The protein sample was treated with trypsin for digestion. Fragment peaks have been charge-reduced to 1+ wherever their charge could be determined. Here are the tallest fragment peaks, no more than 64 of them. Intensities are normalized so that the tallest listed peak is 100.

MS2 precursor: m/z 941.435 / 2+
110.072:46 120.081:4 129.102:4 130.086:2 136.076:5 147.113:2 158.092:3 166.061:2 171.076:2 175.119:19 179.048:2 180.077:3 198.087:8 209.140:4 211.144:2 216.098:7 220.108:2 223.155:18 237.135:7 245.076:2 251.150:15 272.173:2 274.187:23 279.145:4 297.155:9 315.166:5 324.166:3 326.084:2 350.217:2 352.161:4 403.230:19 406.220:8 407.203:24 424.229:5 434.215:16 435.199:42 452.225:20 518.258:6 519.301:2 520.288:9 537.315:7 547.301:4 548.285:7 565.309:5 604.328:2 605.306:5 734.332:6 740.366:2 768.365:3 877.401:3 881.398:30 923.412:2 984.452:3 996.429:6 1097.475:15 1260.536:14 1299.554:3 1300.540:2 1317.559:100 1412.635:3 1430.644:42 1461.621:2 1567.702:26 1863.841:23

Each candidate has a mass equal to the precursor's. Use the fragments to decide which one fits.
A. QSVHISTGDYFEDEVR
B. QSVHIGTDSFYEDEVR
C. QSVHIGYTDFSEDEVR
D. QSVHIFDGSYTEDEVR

Best fit: C
The b and y ions that match come to 12 for A, 13 for B, 17 for C and 12 for D.

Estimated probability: 99%
Ions assigned:
| m/z | ion |
|---|---|
| 175.119 | y1 |
| 274.187 | y2 |
| 403.230 | y3 |
| 518.258 | y4 |
| 734.332 | y6 |
| 881.398 | y7 |
| 996.429 | y8 |
| 1097.475 | y9 |
| 1260.536 | y10 |
| 1317.559 | y11 |
| 1430.644 | y12 |
| 1567.702 | y13 |
| 877.401 | y15(2+) |
| 216.098 | b2 |
| 315.166 | b3 |
| 452.225 | b4 |
| 565.309 | b5 |
| 158.092 | y1-NH3 |
| 1299.554 | y11-H2O |
| 1300.540 | y11-NH3 |
| 1412.635 | y12-H2O |
| 198.087 | b2-H2O |
| 297.155 | b3-H2O |
| 434.215 | b4-H2O |
| 435.199 | b4-NH3 |
| 547.301 | b5-H2O |
| 548.285 | b5-NH3 |
| 605.306 | b6-NH3 |
| 768.365 | b7-NH3 |
| 1461.621 | b13-H2O |
| 424.229 | a4 |
| 537.315 | a5 |
| 209.140 | int. VH-CO |
| 223.155 | int. HI-CO |
| 237.135 | int. VH |
| 245.076 | int. ED |
| 251.150 | int. HI |
| 324.166 | int. SVH |
| 350.217 | int. VHI |
| 110.072 | imm H |
| 120.081 | imm F |
| 136.076 | imm Y |